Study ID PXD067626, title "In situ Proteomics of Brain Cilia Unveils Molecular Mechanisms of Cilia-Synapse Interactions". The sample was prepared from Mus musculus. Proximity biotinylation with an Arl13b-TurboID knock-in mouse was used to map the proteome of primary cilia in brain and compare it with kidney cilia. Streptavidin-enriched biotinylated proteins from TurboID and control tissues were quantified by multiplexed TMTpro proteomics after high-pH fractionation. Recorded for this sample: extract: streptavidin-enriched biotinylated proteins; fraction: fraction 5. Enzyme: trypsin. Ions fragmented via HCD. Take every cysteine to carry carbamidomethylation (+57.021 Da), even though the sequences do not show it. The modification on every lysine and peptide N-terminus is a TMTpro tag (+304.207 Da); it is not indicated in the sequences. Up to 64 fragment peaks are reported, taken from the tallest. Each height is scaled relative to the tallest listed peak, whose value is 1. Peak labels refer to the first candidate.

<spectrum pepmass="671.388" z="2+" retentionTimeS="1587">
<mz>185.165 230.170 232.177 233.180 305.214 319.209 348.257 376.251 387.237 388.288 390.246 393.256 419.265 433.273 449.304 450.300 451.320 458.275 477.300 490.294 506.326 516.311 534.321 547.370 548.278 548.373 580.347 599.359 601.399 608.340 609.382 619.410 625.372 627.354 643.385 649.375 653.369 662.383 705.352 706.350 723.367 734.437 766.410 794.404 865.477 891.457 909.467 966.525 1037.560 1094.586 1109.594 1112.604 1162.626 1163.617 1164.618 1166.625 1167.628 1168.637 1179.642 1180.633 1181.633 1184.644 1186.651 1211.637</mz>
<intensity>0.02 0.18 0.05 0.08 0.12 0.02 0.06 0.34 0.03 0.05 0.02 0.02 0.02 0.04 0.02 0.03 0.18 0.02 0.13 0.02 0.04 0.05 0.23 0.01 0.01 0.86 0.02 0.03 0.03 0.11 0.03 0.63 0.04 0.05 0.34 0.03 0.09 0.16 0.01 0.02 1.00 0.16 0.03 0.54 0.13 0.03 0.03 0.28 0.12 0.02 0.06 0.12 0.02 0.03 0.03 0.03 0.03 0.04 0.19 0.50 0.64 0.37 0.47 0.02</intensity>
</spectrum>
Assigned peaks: 451.32 = y1 +K; 548.37 = y2 +P; 619.41 = y3 +A; 734.44 = y4 +D; 865.48 = y5 +M; 966.53 = y6 +T; 376.25 = b1 +A; 477.30 = b2 +T; 608.34 = b3 +M; 723.37 = b4 +D; 794.40 = b5 +A; 891.46 = b6 +P; 601.40 = y3-H2O; 705.35 = b4-H2O; 348.26 = a1; 449.30 = a2; 580.35 = a3; 766.41 = a5; 662.38 = precursor-H2O++; 305.21 = cleaved tag
Potential peptides:
- ATMDAPK (high)
Formula: C46[13C]14H102N10[15N]4O17S
Bond coverage: 6 of 6
From protein: Prolow-density lipoprotein receptor-related protein 1 (Lrp1, Q91ZX7)
Residues: 20-26
Observed mass: 1340.761 Da
Specificity: one end was not made by the enzyme
Order not shown by the fragments: none